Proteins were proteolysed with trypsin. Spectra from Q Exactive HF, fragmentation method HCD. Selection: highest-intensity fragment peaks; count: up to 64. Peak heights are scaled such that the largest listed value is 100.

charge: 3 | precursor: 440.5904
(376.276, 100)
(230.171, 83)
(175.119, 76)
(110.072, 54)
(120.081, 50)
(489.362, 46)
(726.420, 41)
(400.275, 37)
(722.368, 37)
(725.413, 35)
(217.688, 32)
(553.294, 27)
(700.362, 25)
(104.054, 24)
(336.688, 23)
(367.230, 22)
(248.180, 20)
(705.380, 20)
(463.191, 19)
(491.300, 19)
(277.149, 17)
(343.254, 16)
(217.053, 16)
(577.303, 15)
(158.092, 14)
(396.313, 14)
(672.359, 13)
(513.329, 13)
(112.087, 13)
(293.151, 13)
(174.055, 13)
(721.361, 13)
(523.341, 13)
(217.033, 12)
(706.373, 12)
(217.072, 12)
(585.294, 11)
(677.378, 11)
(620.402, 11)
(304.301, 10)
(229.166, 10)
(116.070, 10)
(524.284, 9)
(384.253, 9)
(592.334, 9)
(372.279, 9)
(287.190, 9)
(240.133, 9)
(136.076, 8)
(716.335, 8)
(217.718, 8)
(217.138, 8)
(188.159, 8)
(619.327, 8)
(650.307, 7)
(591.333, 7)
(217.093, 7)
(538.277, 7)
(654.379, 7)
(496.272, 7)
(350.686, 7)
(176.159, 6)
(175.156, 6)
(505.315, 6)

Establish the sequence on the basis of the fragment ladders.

Taking the precursor at m/z 440.5904 with its charge of 3+, we get a neutral mass of 1318.749 Da.

y ladder from the C-terminus, baseline water + proton = 19.018:
y1 376.276: +357.258 = K(+229.16)
y2 489.362: +113.086 = L/I
y3 620.402: +131.040 = M
The last y ion falls 699.35 short of MH+, which corresponds to a stretch of undetermined residues

b series from the N-terminal end, starting value H+ (1.007):
b1 367.230: +366.223 = H with the terminal +229.16
b2 496.272: +129.042 = E
b3 553.294: +57.022 = G
b4 700.362: +147.068 = F
From the end of the b ladder to the whole peptide (MH+, less water): 601.38 = a stretch of undetermined residues

[TMT6plex]-HEGFMLK[TMT6plex], calculated mass 1318.747 Da, is the peptide that was matched. These steps cannot tell L from I.

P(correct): 99%
Peak identities: 376.276: y1; 230.171: whole tag; 110.072: H immonium; 120.081: F immonium; 489.362: y2; 553.294: b3; 700.362: b4; 104.054: M immonium; 367.230: b1; 277.149: b3^2; 620.402: y3; 496.272: b2; 350.686: b4^2